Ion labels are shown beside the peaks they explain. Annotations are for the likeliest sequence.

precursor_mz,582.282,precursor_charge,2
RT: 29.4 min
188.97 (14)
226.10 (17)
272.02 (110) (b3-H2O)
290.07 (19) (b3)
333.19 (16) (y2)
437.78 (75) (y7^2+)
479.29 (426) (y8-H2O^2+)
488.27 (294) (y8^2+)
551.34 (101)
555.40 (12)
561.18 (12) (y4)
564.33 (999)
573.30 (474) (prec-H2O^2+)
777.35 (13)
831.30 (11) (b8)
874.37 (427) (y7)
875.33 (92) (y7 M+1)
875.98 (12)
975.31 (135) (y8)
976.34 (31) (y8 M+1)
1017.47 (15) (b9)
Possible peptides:
  STTPSEDIWK 99%
Modifications: none | Molecular formula: C51H78N12O19 | Calculated mass: 1162.5506 Da | Explained intensity: 65% | Observed mass: 1162.549 Da | Order not shown by the fragments: S1-T2, P4-E6, D7-I8

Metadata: Experimental condition: run type: standard; material: synthetic tryptic peptide pool. Acquisition details: instrument Orbitrap Fusion ETD, fragmentation CID. Fragment masses are of low resolution, good to about 0.5 m/z. Sample: chemically synthesised peptides.